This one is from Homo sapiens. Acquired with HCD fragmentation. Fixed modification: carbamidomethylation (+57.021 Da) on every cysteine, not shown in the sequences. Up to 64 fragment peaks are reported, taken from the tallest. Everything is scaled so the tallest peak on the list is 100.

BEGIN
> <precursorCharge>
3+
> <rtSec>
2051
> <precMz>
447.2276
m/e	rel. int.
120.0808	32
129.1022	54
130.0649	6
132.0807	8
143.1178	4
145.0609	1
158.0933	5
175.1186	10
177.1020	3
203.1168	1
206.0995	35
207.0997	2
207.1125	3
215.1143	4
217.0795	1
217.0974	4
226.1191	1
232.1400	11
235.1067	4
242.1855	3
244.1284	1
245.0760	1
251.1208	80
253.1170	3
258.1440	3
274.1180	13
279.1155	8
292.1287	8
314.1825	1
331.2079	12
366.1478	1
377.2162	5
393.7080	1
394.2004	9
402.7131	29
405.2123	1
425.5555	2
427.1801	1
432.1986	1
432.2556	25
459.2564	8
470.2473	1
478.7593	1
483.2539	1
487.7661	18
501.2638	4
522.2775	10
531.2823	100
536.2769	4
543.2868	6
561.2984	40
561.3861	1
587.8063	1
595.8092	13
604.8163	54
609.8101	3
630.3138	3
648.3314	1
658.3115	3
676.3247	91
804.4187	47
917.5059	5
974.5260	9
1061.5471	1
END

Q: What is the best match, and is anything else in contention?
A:
  MFSGLKDETVGR, probability 99%

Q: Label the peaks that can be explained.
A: 531.2823 y10++, 676.3247 y6, 251.1208 a2, 604.8163 y11++, 804.4187 y7, 561.2984 y5, 120.0808 immonium F, 402.7131 y7++, 432.2556 y4, 487.7661 y9++, 595.8092 y11-H2O++, 274.1180 int FSG-H2O, 331.2079 y3, 232.1400 y2, 175.1186 y1, 522.2775 y10-H2O++, 394.2004 y7-NH3++, 974.5260 y9, 279.1155 b2, 459.2564 y8++, 292.1287 int FSG, 543.2868 y5-H2O, 158.0933 y1-NH3, 917.5059 y8, 215.1143 y2-NH3, 235.1067 int FS, 217.0974 int FS-H2O, 658.3115 y6-H2O, 258.1440 int SGL, 242.1855 int LK, 207.1125 int FS-CO, 1061.5471 y10, 217.0795 int DE-CO, 393.7080 y7-H2O++, 478.7593 y9-H2O++, 145.0609 int SG, 245.0760 int DE, 314.1825 y3-NH3, 244.1284 int KD, 366.1478 b3, 405.2123 int FSGL

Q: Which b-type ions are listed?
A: b2 and b3.